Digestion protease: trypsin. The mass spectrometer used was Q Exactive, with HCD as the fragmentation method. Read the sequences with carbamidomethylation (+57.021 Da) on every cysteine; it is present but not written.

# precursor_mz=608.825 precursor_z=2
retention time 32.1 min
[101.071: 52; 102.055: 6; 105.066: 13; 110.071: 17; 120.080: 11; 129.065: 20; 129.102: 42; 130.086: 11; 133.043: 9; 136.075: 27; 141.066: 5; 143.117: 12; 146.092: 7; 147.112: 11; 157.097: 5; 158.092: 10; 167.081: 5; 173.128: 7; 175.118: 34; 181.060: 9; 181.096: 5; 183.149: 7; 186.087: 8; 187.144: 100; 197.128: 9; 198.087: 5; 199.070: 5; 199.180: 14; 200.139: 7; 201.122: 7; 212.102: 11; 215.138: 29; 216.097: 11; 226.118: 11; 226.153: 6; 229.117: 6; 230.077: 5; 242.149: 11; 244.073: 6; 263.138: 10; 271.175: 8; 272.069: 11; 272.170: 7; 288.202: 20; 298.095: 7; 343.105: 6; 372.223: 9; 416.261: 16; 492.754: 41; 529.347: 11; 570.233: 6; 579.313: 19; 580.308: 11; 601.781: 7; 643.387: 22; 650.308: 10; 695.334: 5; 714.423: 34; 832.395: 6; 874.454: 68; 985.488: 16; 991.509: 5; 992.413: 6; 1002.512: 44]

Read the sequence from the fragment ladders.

Charge 2+ and m/z 608.825 put the neutral mass of the precursor at 1215.635 Da.

y series, read from the C-terminus, starting from water plus a proton (19.018):
y1 175.118: +156.100 = R
y2 288.202: +113.084 = L/I
y3 416.261: +128.059 = Q
y4 529.347: +113.086 = L/I
y5 643.387: +114.040 = N
y6 714.423: +71.036 = A
y7 874.454: +160.031 = C(+57.02)
y8 1002.512: +128.058 = Q
Delta (MH+ - last y): 214.13 = possibly L/I + T

Together the steps give [214.13 Da]QCANLQLR, with each open stretch written as its mass. I and L are not distinguished.

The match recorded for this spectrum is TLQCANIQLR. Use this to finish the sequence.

Gap 214.13 -> TL (214.132)
The whole peptide comes to 1215.639 Da, against 1215.635 measured.

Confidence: 0.99
Fragment ions: 101.07 is Imm-Q; 133.04 is Imm-C(cam); 158.09 is y1-NH3; 175.12 is y1; 186.09 is internal AN; 187.14 is a2; 197.13 is b2-H2O; 215.14 is b2; 242.15 is internal LQ; 271.18 is y2-NH3; 288.20 is y2; 416.26 is y3; 529.35 is y4; 643.39 is y5; 714.42 is y6; 874.45 is y7; 985.49 is y8-NH3; 1002.51 is y8